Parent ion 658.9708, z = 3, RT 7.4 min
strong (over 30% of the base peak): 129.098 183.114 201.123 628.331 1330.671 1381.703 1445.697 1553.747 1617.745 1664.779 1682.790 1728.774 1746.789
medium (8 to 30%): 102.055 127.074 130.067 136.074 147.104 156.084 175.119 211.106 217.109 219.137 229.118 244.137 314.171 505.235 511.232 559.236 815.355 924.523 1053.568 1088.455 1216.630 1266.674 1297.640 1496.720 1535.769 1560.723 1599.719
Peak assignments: 175.119 = y1 +R | 924.523 = y7 | 1053.568 = y8 +E | 1216.630 = y9 +Y | 1330.671 = y10 +N | 1445.697 = y11 +D | 1560.723 = y12 +D | 1617.745 = y13 +G | 1746.789 = y14 +E | 229.118 = b2 +EV | 1266.674 = y10-CH4SO | 1381.703 = y11-CH4SO | 1496.720 = y12-CH4SO | 1553.747 = y13-CH4SO | 1682.790 = y14-CH4SO | 1728.774 = y14-H2O | 211.106 = b2-H2O | 102.055 = a1 | 201.123 = a2 | 136.074 = imm Y
Plausible peptides:
- EVEGDDNYERPVM[+15.9949]IHR (0.99)
Elemental formula: C82H127N25O30S
Precursor mass error: +0.2 ppm
Intensity explained: 68%
Backbone bonds with an ion: 9 of 15
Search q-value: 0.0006
Stretches of unproven order: E1-V2, R10-H15

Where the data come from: Protein digestion was performed with trypsin.